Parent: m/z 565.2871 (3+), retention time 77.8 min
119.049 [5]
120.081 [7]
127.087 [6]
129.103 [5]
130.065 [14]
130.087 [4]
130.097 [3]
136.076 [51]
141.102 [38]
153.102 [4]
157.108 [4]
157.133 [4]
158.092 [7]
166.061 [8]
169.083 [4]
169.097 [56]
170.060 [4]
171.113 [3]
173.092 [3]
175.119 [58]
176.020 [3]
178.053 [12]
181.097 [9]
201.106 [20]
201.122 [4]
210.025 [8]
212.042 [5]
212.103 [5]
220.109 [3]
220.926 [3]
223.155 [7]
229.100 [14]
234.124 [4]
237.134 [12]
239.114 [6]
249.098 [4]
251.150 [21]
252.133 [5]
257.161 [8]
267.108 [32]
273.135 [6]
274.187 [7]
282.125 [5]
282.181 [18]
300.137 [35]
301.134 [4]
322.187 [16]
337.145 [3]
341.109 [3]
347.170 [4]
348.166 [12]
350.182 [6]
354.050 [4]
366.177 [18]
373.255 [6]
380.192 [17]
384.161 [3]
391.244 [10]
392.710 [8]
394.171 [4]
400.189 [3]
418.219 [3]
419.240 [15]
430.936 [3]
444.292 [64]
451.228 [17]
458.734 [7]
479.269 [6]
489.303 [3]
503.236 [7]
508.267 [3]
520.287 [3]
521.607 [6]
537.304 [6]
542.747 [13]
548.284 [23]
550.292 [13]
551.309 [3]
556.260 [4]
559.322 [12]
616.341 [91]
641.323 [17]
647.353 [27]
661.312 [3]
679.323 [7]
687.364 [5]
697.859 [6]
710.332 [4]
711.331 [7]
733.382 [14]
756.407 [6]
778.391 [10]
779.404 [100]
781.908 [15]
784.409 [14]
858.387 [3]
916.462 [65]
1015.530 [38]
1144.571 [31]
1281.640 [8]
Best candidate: MPALHEVHYGDAVVR
ID confidence: secure
Mods: none; Intensity explained: 78%; Backbone bonds with an ion: 14 of 14; Source protein: Uncharacterized protein (LtaPh_0304900, A0A640KCT2); Taxon: Leishmania tarentolae; Observed mass: 1692.839 Da; Residues whose order the peaks leave open: none
Fragment ions: 175.12: y1 +R | 274.19: y2 +V | 373.26: y3 +V | 444.29: y4 +A | 559.32: y5 +D | 616.34: y6 +G | 779.40: y7 +Y | 916.46: y8 +H | 458.73: y8^2+ | 1015.53: y9 +V | 508.27: y9^2+ | 1144.57: y10 +E | 1281.64: y11 +H | 641.32: y11^2+ | 697.86: y12^2+ +L | 733.38: y13^2+ +A | 781.91: y14^2+ +P | 521.61: y14^3+ | 229.10: b2 +MP | 300.14: b3 +A | 679.32: b6 +LHE | 778.39: b7 +V | 157.11: y1-H2O | 158.09: y1-NH3 | 257.16: y2-NH3 | 282.13: b3-H2O | 201.11: a2 | 141.10: int. PA-CO | 169.10: int. PA | 171.11: int. AV | 223.16: int. LH-CO | 237.13: int. VH | 239.11: int. HE-CO | 249.10: int. HE-H2O | 251.15: int. LH | 267.11: int. HE | 282.18: int. PAL | 322.19: int. ALH | 348.17: int. HEV-H2O | 366.18: int. HEV | 380.19: int. LHE | 419.24: int. PALH | 451.23: int. ALHE | 503.24: int. HEVH | 548.28: int. PALHE | 647.35: int. PALHEV | 136.08: imm(Y)

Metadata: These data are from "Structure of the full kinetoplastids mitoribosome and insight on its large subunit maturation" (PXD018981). Species in the dataset: Leishmania tarentolae and Trypanosoma cruzi cruzi. The sample was digested using trypsin. MS2 spectra: HCD, acquired on Q Exactive.